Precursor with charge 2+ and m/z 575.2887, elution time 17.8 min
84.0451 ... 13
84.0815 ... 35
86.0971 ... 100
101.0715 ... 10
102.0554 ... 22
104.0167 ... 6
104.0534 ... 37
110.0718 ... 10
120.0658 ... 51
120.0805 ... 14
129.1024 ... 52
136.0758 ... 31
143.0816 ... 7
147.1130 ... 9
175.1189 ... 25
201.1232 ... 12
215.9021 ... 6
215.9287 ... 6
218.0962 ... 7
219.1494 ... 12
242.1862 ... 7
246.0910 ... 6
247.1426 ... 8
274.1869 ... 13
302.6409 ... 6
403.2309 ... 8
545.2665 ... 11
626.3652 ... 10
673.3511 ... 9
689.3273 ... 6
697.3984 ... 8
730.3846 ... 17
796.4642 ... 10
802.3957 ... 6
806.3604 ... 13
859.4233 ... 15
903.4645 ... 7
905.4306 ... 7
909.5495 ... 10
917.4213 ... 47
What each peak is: immonium E-H2O at 84.0451 | immonium K-NH3 at 84.0815 | immonium L/I at 86.0971 | y1-H2O at 102.0554 | y1 at 120.0658 | b6 at 673.3511 | b7 at 802.3957 | b8 at 917.4213
Top hit: KTLSNEEDIT, probability 90%
PTMs: none
Monoisotopic mass: 1148.5561 Da
Explained intensity: 41%
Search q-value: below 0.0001
Source protein: N ethylmaleimide sensitive factor attachment (EmuJ_000906800, A0A068YA79)
Species: Echinococcus multilocularis
Measured neutral mass: 1148.563 Da
Order not fixed by the main ion series: K1-E6
Another precursor seems to contribute: IKIVAPPERK (2+), giving y1 at 147.1130 | b2 at 242.1862 | y5 at 626.3652 | y6 at 697.3984 | y7 at 796.4642 | y8 at 909.5495

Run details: The origin of the sample is Echinococcus multilocularis. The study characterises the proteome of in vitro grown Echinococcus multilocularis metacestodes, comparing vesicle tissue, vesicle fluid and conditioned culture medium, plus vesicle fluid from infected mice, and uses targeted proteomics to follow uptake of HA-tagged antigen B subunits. Recorded for this sample: material: metacestode vesicle tissue; method: nanoLC C18, Q Exactive, data-dependent label-free. Peptides were generated by digestion with trypsin. Fragmentation mode: HCD.